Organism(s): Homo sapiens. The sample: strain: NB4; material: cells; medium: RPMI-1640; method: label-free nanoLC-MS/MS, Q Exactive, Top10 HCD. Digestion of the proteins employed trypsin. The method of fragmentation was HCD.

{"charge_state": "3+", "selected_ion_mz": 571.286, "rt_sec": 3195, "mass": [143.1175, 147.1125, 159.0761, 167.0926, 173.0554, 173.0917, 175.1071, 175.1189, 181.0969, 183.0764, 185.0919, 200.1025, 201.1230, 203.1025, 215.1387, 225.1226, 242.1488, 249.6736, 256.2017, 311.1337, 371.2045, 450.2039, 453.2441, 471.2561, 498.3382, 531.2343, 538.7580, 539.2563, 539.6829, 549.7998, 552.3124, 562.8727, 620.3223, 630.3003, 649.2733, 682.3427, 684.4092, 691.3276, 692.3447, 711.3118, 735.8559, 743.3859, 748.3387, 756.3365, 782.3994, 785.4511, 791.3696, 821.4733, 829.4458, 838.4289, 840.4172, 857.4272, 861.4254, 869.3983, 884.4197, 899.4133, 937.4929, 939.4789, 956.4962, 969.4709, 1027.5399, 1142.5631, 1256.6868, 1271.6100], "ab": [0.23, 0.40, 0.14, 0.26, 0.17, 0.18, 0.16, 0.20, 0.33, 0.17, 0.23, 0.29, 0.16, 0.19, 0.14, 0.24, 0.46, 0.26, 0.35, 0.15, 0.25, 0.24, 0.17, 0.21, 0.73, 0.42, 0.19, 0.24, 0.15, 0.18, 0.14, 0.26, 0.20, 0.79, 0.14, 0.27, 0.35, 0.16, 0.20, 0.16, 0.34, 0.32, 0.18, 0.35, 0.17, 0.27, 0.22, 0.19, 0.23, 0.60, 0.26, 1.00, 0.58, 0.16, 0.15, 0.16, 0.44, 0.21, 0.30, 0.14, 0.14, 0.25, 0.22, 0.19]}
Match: LQAQQ(deam)DAVNIVC(cam)HSK - 75% / LQAQ(deam)QDAVNIVC(cam)HSK - 25%
The doubt is over which residue is modified.
Protein: 26S proteasome non-ATPase regulatory subunit 4 (PSMD4, P55036) | Residues: 26-40
Identified fragments, assuming the first: y1 +K = 147.1125, y3 +HS = 371.2045, y4 +C(cam) = 531.2343, y5 +V = 630.3003, y6 +I = 743.3859, y7 +N = 857.4272, y8 +V = 956.4962, y9 +A = 1027.5399, y10 +D = 1142.5631, y11 +Q(deam) = 1271.6100, y13++ +AQ = 735.8559, b2 +LQ = 242.1488, b9 = 969.4709, y7-NH3 = 840.4172, y8-NH3 = 939.4789, y12-H2O++ = 691.3276, y14-NH3++ = 791.3696, b2-NH3 = 225.1226